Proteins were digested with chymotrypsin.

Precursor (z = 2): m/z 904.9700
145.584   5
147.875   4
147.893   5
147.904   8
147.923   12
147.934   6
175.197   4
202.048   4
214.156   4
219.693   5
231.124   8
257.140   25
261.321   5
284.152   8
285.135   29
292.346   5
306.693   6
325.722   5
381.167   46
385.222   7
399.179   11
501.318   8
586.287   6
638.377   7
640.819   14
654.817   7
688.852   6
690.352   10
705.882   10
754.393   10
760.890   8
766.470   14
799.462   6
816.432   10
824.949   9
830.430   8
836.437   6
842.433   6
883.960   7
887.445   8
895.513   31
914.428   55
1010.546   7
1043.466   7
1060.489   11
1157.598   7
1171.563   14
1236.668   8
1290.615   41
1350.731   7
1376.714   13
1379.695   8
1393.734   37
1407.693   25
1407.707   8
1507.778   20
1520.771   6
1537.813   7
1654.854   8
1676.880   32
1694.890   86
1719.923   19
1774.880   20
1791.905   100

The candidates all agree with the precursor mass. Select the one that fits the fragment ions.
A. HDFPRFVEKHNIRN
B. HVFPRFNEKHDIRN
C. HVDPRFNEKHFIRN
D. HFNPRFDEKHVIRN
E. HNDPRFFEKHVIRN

Chosen: D (HFNPRFDEKHVIRN).

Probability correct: 99%
Ion assignments: {"257.14": "a2", "285.14": "b2", "381.17": "b3-H2O", "385.22": "y3-NH3", "399.18": "b3", "501.32": "y4", "586.29": "b9 2+", "638.38": "y5", "654.82": "b10 2+", "705.88": "y11 2+", "754.39": "y12-NH3 2+", "760.89": "b12 2+", "766.47": "y6", "830.43": "b13-NH3 2+", "836.44": "y13 2+", "895.51": "y7", "914.43": "b7", "1010.55": "y8", "1043.47": "b8", "1157.60": "y9", "1171.56": "b9", "1290.62": "b10-H2O", "1379.70": "a11", "1393.73": "y11-NH3", "1407.69": "b11", "1507.78": "y12-NH3", "1520.77": "b12", "1654.85": "y13-NH3", "1676.88": "b13"}